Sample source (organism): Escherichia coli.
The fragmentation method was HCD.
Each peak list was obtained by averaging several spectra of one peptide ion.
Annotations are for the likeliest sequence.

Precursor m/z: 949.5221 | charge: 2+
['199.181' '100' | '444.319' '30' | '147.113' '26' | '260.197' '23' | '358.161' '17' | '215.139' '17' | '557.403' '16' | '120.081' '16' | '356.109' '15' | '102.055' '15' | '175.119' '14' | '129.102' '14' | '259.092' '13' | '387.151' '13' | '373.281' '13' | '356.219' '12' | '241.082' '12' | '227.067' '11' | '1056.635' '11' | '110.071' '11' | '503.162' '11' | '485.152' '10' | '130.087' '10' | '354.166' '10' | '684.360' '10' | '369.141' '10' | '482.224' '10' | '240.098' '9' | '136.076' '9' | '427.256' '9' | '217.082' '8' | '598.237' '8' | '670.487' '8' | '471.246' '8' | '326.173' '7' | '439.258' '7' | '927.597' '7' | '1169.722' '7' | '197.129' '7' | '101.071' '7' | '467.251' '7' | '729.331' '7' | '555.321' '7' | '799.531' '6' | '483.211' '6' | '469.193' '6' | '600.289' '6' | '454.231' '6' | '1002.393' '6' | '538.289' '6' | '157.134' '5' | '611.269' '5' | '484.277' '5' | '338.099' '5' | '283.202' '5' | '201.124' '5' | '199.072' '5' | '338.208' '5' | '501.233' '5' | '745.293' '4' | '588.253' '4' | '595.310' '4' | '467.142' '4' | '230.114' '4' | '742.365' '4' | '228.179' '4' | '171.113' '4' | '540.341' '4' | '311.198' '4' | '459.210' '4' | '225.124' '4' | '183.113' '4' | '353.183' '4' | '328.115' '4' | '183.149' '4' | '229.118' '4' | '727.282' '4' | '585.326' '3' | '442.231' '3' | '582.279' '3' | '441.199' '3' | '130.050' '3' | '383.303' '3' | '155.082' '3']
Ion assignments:
147.113  y1
260.197  y2
373.281  y3
444.319  y4
557.403  y5
670.487  y6
799.531  y7
927.597  y8
1056.635  y9
1169.722  y10
356.219  b3
471.246  b4
600.289  b5
729.331  b6
129.102  y1-H2O
130.087  y1-NH3
338.208  b3-H2O
582.279  b5-H2O
199.181  a2
358.161  internal LED
369.141  internal EQE-H2O
387.151  internal EQE
427.256  internal EIIA
484.277  internal QEII
503.162  internal EDEE
101.071  Imm-Q
102.055  Imm-E
Best candidate: LLEDEELEQEIIALIK (almost certain, 99%)
Mods: none | Formula: C85H144N18O30 | Explained intensity: 52% | Bonds covered: 13 of 15 | From protein: Phosphoenolpyruvate-protein phosphotransferase (ptsI, P08839) | Location: 79-94